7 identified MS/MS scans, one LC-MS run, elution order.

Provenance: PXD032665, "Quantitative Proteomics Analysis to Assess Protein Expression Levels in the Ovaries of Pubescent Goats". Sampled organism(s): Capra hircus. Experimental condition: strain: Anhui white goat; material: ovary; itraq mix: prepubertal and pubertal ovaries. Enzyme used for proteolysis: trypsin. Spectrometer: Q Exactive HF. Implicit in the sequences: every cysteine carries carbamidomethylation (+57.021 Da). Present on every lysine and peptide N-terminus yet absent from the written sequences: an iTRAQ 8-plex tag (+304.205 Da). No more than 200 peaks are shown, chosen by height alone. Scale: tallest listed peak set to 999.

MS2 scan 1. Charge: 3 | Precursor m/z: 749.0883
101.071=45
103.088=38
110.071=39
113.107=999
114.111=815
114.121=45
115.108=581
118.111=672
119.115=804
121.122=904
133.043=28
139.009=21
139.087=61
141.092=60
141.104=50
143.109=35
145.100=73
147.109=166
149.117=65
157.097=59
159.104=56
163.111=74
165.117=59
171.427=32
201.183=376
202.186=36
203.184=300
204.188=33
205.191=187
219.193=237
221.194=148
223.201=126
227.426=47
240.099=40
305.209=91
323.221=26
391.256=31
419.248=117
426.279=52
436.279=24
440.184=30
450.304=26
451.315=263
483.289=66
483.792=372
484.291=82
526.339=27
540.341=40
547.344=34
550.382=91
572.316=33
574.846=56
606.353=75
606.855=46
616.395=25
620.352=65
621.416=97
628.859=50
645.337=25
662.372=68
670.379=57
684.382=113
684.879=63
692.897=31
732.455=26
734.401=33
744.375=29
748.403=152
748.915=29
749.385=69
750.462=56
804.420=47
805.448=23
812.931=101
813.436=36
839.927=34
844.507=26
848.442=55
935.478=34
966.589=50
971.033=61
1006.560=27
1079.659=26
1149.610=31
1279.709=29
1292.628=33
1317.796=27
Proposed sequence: NKDLCQQEAVK - 90%
Intensity explained: 65%
Measured neutral mass: 2244.243 Da
Peak annotations:
451.315 y1
550.382 y2
621.416 y3
1006.560 y6
1279.709 y8
419.248 b1
426.279 b2^2+
966.589 b3
483.792 b3^2+
1079.659 b4
540.341 b4^2+
620.352 b5^2+
684.382 b6^2+
812.931 b8^2+
848.442 b9^2+
732.455 y4-H2O
1149.610 y7-NH3
804.420 b8-NH3^2+
839.927 b9-NH3^2+
391.256 a1
101.071 imm Q
133.043 imm C(cam)
305.209 tag ion
113.107 tag reporter
114.111 tag reporter
114.121 tag reporter
115.108 tag reporter
118.111 tag reporter
119.115 tag reporter
121.122 tag reporter
484.291 b3^2+ isotope
684.879 b6^2+ isotope
813.436 b8^2+ isotope

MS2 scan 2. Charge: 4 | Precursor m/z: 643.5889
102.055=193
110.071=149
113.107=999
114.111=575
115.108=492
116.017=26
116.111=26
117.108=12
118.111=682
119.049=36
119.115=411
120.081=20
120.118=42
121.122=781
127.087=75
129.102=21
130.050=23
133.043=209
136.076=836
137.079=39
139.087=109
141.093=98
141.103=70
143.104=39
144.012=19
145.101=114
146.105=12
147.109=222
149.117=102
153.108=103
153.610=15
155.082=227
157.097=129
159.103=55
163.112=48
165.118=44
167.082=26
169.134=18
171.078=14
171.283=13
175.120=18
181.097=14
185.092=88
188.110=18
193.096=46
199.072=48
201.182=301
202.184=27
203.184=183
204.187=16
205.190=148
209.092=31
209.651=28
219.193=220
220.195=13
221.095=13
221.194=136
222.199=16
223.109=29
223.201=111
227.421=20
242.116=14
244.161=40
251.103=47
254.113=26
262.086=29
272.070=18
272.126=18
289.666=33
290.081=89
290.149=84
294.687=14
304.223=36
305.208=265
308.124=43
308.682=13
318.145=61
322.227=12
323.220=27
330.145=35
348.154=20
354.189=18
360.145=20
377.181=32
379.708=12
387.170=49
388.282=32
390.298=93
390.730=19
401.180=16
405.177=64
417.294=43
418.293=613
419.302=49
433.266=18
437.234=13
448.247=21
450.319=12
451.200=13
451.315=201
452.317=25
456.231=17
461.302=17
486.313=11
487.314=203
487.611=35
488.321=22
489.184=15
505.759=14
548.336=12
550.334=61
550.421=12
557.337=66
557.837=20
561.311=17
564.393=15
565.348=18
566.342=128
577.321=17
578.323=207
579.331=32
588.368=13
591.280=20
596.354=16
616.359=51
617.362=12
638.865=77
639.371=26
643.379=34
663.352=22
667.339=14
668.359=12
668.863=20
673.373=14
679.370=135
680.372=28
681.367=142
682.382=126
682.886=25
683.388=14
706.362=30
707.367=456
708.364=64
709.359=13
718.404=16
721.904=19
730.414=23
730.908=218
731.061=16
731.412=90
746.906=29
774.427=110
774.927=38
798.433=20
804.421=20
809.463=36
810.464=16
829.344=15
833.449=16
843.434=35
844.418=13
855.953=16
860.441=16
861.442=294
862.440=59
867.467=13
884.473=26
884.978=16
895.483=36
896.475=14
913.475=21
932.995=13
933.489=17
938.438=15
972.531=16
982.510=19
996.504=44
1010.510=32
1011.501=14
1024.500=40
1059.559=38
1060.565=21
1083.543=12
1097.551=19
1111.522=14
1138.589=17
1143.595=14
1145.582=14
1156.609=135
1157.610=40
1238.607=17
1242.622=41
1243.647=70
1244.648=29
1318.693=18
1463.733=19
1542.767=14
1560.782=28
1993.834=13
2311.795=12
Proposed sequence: ICEPGYSPSYKDDK - 99%
Intensity explained: 67%
Measured neutral mass: 2570.326 Da
Peak annotations:
451.315 y1
566.342 y2
681.367 y3
557.337 y4^2+
638.865 y5^2+
682.382 y6^2+
730.908 y7^2+
487.611 y7^3+
774.427 y8^2+
855.953 y9^2+
884.473 y10^2+
932.995 y11^2+
418.293 b1
578.323 b2
707.367 b3
804.421 b4
861.442 b5
1024.500 b6
1111.522 b7
548.336 y2-H2O
663.352 y3-H2O
673.373 y6-H2O^2+
721.904 y7-H2O^2+
843.434 b5-H2O
390.298 a1
550.334 a2
679.370 a3
833.449 a5
996.504 a6
1083.543 a7
127.087 internal PG-CO
155.082 internal PG
157.097 internal SP-CO
167.082 internal SP-H2O
185.092 internal SP
251.103 internal YS
262.086 internal CE-CO
272.070 internal CE-H2O
290.081 internal CE
308.124 internal GYS
318.145 internal PGY
330.145 internal YSP-H2O
348.154 internal YSP
405.177 internal PGYS
895.483 internal PSYKD
1010.510 internal PSYKDD
102.055 imm E
133.043 imm C(cam)
136.076 imm Y
305.208 tag ion
113.107 tag reporter
114.111 tag reporter
115.108 tag reporter
116.111 tag reporter
117.108 tag reporter
118.111 tag reporter
119.115 tag reporter
120.118 tag reporter
121.122 tag reporter
137.079 imm Y isotope
452.317 y1 isotope
557.837 y4^2+ isotope
579.331 b2 isotope
639.371 y5^2+ isotope
680.372 a3 isotope
682.886 y6^2+ isotope
683.388 y6^2+ 2nd isotope
708.364 b3 isotope
731.412 y7^2+ isotope
774.927 y8^2+ isotope
862.440 b5 isotope
884.978 y10^2+ isotope
933.489 y11^2+ isotope

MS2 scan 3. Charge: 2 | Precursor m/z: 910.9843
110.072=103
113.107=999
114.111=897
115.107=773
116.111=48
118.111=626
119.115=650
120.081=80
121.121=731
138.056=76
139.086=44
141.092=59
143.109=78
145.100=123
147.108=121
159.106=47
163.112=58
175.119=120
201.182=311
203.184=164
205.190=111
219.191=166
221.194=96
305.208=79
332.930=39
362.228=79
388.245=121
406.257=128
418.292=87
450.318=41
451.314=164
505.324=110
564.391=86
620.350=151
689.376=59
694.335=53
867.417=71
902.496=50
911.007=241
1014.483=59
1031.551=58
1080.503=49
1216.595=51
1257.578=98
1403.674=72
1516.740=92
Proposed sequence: TVDSCFQDLK - 99%
Intensity explained: 67%
Measured neutral mass: 1819.954 Da
Peak annotations:
451.314 y1
564.391 y2
406.257 b1
505.324 b2
620.350 b3
867.417 b5
1014.483 b6
1257.578 b8
689.376 b4-H2O
305.208 tag ion
113.107 tag reporter
114.111 tag reporter
115.107 tag reporter
116.111 tag reporter
118.111 tag reporter
119.115 tag reporter
121.121 tag reporter

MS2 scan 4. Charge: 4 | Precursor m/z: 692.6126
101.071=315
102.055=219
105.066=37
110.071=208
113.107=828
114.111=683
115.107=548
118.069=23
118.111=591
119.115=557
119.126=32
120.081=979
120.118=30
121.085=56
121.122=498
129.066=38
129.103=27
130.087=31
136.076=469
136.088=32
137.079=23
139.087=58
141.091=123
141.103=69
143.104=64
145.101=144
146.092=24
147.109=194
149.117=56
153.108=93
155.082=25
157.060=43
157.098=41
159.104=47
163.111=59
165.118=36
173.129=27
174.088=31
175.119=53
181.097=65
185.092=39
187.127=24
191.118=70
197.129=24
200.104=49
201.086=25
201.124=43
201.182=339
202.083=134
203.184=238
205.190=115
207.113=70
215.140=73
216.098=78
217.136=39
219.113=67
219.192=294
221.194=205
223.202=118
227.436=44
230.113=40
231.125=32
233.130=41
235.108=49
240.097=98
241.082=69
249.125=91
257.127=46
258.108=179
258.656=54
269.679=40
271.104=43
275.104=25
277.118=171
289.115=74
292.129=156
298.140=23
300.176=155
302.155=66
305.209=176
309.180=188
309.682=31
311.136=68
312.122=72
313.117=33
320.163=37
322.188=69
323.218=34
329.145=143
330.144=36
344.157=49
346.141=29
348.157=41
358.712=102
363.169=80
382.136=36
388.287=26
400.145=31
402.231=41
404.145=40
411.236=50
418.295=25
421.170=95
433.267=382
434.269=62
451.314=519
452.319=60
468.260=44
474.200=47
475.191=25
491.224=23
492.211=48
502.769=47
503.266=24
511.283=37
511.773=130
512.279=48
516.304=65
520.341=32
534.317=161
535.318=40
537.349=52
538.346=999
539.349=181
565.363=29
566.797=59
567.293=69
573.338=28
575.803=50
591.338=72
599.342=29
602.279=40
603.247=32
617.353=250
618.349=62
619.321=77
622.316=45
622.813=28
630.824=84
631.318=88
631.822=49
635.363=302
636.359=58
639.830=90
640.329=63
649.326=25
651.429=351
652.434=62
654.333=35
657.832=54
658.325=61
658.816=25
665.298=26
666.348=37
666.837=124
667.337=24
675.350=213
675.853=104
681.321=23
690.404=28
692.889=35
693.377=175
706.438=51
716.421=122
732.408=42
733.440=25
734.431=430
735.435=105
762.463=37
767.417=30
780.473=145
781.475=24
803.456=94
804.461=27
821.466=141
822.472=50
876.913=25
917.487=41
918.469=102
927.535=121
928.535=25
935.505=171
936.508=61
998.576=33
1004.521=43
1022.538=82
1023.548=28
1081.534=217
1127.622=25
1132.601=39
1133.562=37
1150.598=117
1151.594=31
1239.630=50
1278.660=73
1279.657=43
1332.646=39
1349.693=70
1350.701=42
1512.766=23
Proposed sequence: QTTVSNSQQAYQEAFEISK - 99%
Intensity explained: 59%
Measured neutral mass: 2766.421 Da
Peak annotations:
451.314 y1
538.346 y2
269.679 y2^2+
651.429 y3
780.473 y4
927.535 y5
998.576 y6
1127.622 y7
433.267 b1
534.317 b2
635.363 b3
734.431 b4
821.466 b5
935.505 b6
1022.538 b7
1150.598 b8
1278.660 b9
1349.693 b10
1512.766 b11
520.341 y2-H2O
762.463 y4-H2O
516.304 b2-H2O
617.353 b3-H2O
716.421 b4-H2O
803.456 b5-H2O
917.487 b6-H2O
918.469 b6-NH3
1004.521 b7-H2O
1132.601 b8-H2O
1133.562 b8-NH3
1332.646 b10-NH3
706.438 a4
173.129 internal TV-CO
174.088 internal SN-CO
191.118 internal AF-CO
200.104 internal QA
201.086 internal EA
201.124 internal TV
202.083 internal SN
207.113 internal AY-CO
216.098 internal SQ
219.113 internal AF
230.113 internal QE-CO
235.108 internal AY
240.097 internal QE-H2O
258.108 internal QE
271.104 internal SNS-H2O
277.118 internal FE
289.115 internal SNS
292.129 internal YQ
311.136 internal QEA-H2O
329.145 internal QEA
344.157 internal SQQ
421.170 internal YQE
491.224 internal QQAY
101.071 imm Q
102.055 imm E
136.076 imm Y
305.209 tag ion
113.107 tag reporter
114.111 tag reporter
115.107 tag reporter
118.111 tag reporter
119.115 tag reporter
120.118 tag reporter
121.122 tag reporter
137.079 imm Y isotope
434.269 b1 isotope
452.319 y1 isotope
535.318 b2 isotope
539.349 y2 isotope
652.434 y3 isotope
735.435 b4 isotope
781.475 y4 isotope
804.461 b5-H2O isotope
822.472 b5 isotope
928.535 y5 isotope
936.508 b6 isotope
1023.548 b7 isotope
1151.594 b8 isotope
1279.657 b9 isotope
1350.701 b10 isotope

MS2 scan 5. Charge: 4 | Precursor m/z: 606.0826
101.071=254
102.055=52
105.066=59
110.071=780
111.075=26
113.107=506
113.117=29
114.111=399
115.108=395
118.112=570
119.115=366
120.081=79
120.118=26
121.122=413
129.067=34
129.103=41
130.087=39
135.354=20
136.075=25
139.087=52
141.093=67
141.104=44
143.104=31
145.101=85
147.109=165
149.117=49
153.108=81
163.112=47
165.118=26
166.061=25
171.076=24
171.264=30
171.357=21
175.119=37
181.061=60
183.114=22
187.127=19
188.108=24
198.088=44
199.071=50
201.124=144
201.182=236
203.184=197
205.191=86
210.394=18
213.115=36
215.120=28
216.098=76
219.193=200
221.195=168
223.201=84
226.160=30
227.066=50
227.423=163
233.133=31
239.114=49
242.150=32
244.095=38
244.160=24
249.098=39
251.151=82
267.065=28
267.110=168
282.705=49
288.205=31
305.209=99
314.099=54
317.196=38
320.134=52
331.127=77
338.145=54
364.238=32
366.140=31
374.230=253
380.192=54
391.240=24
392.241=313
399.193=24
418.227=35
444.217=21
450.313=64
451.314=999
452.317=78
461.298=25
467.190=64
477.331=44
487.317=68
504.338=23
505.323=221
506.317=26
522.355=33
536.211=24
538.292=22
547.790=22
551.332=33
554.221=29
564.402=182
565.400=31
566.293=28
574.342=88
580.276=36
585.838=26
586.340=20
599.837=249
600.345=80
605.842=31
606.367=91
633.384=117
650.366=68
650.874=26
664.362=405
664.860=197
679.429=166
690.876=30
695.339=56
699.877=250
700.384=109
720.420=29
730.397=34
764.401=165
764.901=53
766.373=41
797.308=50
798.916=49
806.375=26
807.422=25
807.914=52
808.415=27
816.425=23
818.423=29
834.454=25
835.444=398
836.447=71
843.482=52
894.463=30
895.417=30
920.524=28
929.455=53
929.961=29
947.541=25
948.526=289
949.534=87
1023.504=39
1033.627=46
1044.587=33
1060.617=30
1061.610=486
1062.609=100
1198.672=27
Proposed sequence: SLQSDILHEAESQDLK - 99%
Intensity explained: 69%
Measured neutral mass: 2420.301 Da
Peak annotations:
451.314 y1
226.160 y1^2+
564.402 y2
282.705 y2^2+
679.429 y3
547.790 y7^2+
392.241 b1
505.323 b2
633.384 b3
720.420 b4
835.444 b5
948.526 b6
1061.610 b7
1198.672 b8
599.837 b8^2+
664.362 b9^2+
699.877 b10^2+
764.401 b11^2+
807.914 b12^2+
929.455 b14^2+
487.317 b2-H2O
818.423 b5-NH3
1044.587 b7-NH3
690.876 b10-H2O^2+
798.916 b12-H2O^2+
477.331 a2
198.088 internal QS-H2O
216.098 internal QS
239.114 internal HE-CO
242.150 internal LQ
249.098 internal HE-H2O
251.151 internal LH
267.110 internal HE
320.134 internal HEA-H2O
338.145 internal HEA
380.192 internal LHE
467.190 internal HEAE
101.071 imm Q
102.055 imm E
110.071 imm H
305.209 tag ion
113.107 tag reporter
113.117 tag reporter
114.111 tag reporter
115.108 tag reporter
118.112 tag reporter
119.115 tag reporter
120.118 tag reporter
121.122 tag reporter
111.075 imm H isotope
452.317 y1 isotope
600.345 b8^2+ isotope
664.860 b9^2+ isotope
700.384 b10^2+ isotope
764.901 b11^2+ isotope
808.415 b12^2+ isotope
836.447 b5 isotope
929.961 b14^2+ isotope
949.534 b6 isotope
1062.609 b7 isotope

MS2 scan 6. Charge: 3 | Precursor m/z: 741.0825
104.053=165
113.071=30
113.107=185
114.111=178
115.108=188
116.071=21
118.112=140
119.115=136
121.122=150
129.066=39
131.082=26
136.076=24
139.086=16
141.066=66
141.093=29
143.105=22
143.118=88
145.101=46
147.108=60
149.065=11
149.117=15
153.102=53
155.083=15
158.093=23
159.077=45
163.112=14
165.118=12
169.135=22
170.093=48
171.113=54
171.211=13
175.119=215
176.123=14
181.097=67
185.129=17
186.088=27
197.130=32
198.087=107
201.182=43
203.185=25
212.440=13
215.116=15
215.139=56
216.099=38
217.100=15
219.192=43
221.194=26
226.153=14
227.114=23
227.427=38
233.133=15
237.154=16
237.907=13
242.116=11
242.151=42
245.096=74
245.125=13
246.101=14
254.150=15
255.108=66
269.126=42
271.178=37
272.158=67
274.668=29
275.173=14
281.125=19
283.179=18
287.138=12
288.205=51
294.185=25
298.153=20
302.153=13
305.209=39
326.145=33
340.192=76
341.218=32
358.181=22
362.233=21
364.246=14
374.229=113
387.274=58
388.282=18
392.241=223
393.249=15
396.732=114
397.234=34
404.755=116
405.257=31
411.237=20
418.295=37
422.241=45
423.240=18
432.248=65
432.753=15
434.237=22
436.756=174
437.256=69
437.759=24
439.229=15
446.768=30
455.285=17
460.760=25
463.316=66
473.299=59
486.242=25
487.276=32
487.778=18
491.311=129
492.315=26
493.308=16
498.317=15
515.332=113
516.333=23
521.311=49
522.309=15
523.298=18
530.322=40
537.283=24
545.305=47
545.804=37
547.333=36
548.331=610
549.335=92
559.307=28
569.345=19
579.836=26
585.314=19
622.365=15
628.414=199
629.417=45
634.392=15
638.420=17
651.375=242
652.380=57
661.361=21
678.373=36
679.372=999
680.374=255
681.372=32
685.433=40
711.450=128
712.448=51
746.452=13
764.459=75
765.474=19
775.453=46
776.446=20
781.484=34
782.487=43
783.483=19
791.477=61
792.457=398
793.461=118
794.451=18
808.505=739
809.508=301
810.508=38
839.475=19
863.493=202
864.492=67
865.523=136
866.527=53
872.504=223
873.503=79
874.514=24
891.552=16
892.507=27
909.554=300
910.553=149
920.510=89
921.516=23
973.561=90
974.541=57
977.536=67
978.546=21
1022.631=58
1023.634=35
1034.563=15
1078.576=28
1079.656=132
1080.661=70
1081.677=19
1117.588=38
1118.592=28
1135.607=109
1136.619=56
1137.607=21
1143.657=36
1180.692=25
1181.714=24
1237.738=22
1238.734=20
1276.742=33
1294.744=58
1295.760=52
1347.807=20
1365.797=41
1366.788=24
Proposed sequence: SVGMIAGGTGITPM[+15.9949]LQVIR - 99%
Intensity explained: 75%
Measured neutral mass: 2220.226 Da
Peak annotations:
175.119 y1
288.205 y2
387.274 y3
515.332 y4
628.414 y5
775.453 y6
872.504 y7
436.756 y7^2+
973.561 y8
487.276 y8^2+
1143.657 y10
651.375 y12^2+
392.241 b1
491.311 b2
548.331 b3
679.372 b4
792.457 b5
863.493 b6
920.510 b7
977.536 b8
1078.576 b9
1135.607 b10
158.093 y1-NH3
271.178 y2-NH3
711.450 y6-CH4SO
808.505 y7-CH4SO
404.755 y7-CH4SO^2+
909.554 y8-CH4SO
1022.631 y9-CH4SO
1079.656 y10-CH4SO
1294.744 y13-CH4SO
473.299 b2-H2O
530.322 b3-H2O
661.361 b4-H2O
1117.588 b10-H2O
364.246 a1
463.316 a2
764.459 a5
129.066 internal AG
131.082 internal GT-CO
141.066 internal GT-H2O
143.118 internal GI-CO
159.077 internal GT
171.113 internal GI
185.129 internal IA
186.088 internal AGG
197.130 internal IT-H2O
198.087 internal GGT-H2O
215.139 internal IT
216.099 internal GGT
217.100 internal PM[+15.9949]-CO
242.151 internal LQ
245.096 internal PM[+15.9949]
302.153 internal GMI
341.218 internal LQV
358.181 internal PM[+15.9949]L
486.242 internal PM[+15.9949]LQ
104.053 imm M
113.107 tag reporter
114.111 tag reporter
115.108 tag reporter
118.112 tag reporter
119.115 tag reporter
121.122 tag reporter
176.123 y1 isotope
246.101 internal PM[+15.9949] isotope
388.282 y3 isotope
405.257 y7-CH4SO^2+ isotope
437.256 y7^2+ isotope
437.759 y7^2+ 2nd isotope
487.778 y8^2+ isotope
492.315 b2 isotope
516.333 y4 isotope
549.335 b3 isotope
629.417 y5 isotope
680.374 b4 isotope
681.372 b4 2nd isotope
712.448 y6-CH4SO isotope
793.461 b5 isotope
809.508 y7-CH4SO isotope
810.508 y7-CH4SO 2nd isotope
864.492 b6 isotope
873.503 y7 isotope
910.553 y8-CH4SO isotope
921.516 b7 isotope
978.546 b8 isotope
1023.634 y9-CH4SO isotope
1080.661 y10-CH4SO isotope
1118.592 b10-H2O isotope
1136.619 b10 isotope

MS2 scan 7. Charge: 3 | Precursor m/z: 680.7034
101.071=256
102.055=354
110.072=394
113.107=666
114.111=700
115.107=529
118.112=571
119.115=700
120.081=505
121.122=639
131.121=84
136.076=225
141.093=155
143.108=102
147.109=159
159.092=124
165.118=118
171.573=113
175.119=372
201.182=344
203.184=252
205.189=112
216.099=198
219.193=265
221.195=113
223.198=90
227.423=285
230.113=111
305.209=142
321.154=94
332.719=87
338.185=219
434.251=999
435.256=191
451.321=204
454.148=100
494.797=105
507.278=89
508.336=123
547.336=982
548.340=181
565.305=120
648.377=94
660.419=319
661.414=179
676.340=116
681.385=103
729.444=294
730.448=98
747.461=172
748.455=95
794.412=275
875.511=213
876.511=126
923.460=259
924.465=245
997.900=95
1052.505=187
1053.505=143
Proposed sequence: ELLSQLEETQNLYR - 99%
Intensity explained: 70%
Measured neutral mass: 2039.088 Da
Peak annotations:
175.119 y1
338.185 y2
565.305 y4
794.412 y6
923.460 y7
1052.505 y8
434.251 b1
547.336 b2
660.419 b3
747.461 b4
875.511 b5
321.154 y2-NH3
676.340 y5-NH3
729.444 b4-H2O
216.099 internal SQ
230.113 internal TQ
101.071 imm Q
102.055 imm E
136.076 imm Y
305.209 tag ion
113.107 tag reporter
114.111 tag reporter
115.107 tag reporter
118.112 tag reporter
119.115 tag reporter
121.122 tag reporter
435.256 b1 isotope
548.340 b2 isotope
730.448 b4-H2O isotope
876.511 b5 isotope
924.465 y7 isotope
1053.505 y8 isotope